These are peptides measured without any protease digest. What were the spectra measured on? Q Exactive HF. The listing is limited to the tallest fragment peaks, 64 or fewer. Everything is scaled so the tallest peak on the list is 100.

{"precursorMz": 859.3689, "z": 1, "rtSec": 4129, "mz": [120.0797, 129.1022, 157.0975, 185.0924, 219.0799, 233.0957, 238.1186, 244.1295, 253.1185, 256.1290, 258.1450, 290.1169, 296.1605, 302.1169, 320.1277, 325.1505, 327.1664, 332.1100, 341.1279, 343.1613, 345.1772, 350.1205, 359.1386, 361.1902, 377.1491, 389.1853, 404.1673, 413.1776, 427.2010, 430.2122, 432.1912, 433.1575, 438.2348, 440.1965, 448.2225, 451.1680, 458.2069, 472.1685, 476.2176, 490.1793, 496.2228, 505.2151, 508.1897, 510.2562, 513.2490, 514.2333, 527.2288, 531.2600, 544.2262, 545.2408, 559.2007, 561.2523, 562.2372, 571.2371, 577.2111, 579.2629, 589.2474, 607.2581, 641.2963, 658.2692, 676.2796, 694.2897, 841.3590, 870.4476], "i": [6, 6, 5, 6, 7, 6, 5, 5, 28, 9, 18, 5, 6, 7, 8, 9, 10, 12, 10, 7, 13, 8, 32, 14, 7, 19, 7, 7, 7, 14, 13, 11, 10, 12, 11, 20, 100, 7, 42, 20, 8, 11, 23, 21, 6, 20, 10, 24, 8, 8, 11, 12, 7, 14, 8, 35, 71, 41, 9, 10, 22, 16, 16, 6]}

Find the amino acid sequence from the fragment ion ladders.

Charge 1+ and m/z 859.3689 put the neutral mass of the precursor at 858.362 Da.

Take water plus a proton (19.018) as the start and read the y series from the C-terminus:
y2 253.1185: +234.1007 = a gap (could be A + Y, or F + S, or H + P, in either order)
y? 510.2562: +257.1377 = a gap (could be E + K, or R + T, in either order)
y? 641.2963: +131.0401 = M
Delta (MH+ - last y): 218.07 = a gap (could be A + M(+15.99), or M + S, in either order)

Stepping through the b ions from the N-terminus, beginning from a proton (1.007):
b2 219.0799: +218.0726 = a gap (could be A + M(+15.99), or M + S, in either order)
b3 350.1205: +131.0406 = M
b4 451.1680: +101.0475 = T
b5 508.1897: +57.0217 = G
b6 607.2581: +99.0684 = V
b7 694.2897: +87.0316 = S
From the final b ion to the full peptide (MH+, water subtracted): 147.07 = F

Sequence with mass gaps: <218.0726>MTGVSF.

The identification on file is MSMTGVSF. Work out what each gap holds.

218.0726 = MS (calculated 218.073)
The whole peptide comes to 858.362 Da, against 858.362 measured.

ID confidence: 99%
Ions assigned: 120.0797 = imm F | 219.0799 = b2 | 244.1295 = internal GVS | 253.1185 = y2 | 258.1450 = internal TGV | 290.1169 = internal MTG | 302.1169 = internal SMT-H2O | 320.1277 = internal SMT | 345.1772 = internal TGVS | 350.1205 = b3 | 377.1491 = internal SMTG | 389.1853 = internal MTGV | 433.1575 = b4-H2O | 451.1680 = b4 | 490.1793 = b5-H2O | 508.1897 = b5 | 510.2562 = y5 | 579.2629 = a6 | 589.2474 = b6-H2O | 607.2581 = b6 | 641.2963 = y6 | 676.2796 = b7-H2O | 694.2897 = b7 | 841.3590 = precursor-H2O